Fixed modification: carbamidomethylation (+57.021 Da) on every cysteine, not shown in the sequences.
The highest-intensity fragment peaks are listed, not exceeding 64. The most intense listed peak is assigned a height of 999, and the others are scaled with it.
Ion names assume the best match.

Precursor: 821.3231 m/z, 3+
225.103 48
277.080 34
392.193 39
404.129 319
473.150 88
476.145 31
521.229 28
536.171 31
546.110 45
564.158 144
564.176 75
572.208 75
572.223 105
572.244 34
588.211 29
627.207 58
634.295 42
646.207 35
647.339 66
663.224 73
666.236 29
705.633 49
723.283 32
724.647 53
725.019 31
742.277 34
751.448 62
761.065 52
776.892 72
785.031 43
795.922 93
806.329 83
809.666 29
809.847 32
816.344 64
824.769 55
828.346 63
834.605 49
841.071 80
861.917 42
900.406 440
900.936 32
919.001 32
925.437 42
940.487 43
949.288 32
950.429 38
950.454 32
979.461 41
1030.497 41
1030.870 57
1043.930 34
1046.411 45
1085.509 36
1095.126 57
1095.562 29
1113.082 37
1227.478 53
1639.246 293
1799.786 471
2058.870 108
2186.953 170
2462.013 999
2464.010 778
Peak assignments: 1799.79: y15 | 900.41: y15^2 | 2058.87: y17 +CV | 2186.95: y18 +Q | 404.13: b3 +DCQ | 564.16: b4 +C | 663.22: b5 +V | 646.21: b5-17 | 742.28: b6-18
Putative peptide: DCQCVPSGTYGNKHECACYR - 60%; none of these - 40%
Measured neutral mass: 2460.947 Da

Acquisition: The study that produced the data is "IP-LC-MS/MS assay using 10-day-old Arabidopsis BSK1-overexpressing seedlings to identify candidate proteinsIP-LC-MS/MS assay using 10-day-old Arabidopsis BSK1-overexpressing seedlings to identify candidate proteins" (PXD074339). Biological source: Arabidopsis thaliana. Peptides were produced with trypsin as the protease. Fragment spectra were generated by CID and measured on timsTOF Pro.